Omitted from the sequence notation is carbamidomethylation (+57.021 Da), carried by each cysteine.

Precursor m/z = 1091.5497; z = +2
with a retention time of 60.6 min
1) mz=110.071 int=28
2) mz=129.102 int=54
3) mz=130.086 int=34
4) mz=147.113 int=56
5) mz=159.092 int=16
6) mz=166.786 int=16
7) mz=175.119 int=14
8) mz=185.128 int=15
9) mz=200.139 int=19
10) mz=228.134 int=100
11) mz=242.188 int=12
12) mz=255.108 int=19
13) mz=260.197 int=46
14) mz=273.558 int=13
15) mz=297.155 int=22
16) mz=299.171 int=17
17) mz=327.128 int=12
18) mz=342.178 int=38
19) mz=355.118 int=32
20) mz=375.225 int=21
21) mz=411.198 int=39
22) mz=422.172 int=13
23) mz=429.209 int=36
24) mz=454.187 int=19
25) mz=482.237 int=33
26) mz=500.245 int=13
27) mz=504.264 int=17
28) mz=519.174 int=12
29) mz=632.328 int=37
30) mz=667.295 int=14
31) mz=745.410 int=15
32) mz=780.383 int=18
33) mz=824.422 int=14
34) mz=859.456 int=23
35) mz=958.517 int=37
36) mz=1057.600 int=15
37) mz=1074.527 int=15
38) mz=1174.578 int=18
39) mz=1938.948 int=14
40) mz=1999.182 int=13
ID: [Carbamyl]-ALNSASAIGCHVVNIGAEDLK, very high, 99%
Calculated monoisotopic mass: 2181.0848 Da
Mass error: +0.0 ppm
Intensity explained: 74%
Cleavages seen: 13 of 20
Protein: Plastin-2 (LCP1, P13796)
Measured neutral mass: 2181.085 Da
Residues whose order the peaks leave open: A1-L2, S6-H11, G16-A17
Peak assignments: 228.13 b2, 147.11 y1, 129.10 y1-H2O, 260.20 y2, 411.20 b4-H2O, 342.18 b3, 632.33 y6, 958.52 y9, 429.21 b4, 130.09 y1-NH3, 482.24 b5-H2O, 355.12 GCH internal, 110.07 H immonium, 859.46 y8, 375.23 y3, 454.19 GCHV internal, 200.14 a2, 504.26 y4, 1057.60 y10, 745.41 y7, 185.13 AI internal, 500.25 b5, 242.19 y2-H2O

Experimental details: Sample organism: Homo sapiens. The sample: clinical group: histologically normal; time: adult; material: monocytes; extract: basic reversed-phase peptide fractionation; method: basic reversed-phase fractionation, LTQ Orbitrap Velos; fraction: 24. Dissociation method: HCD.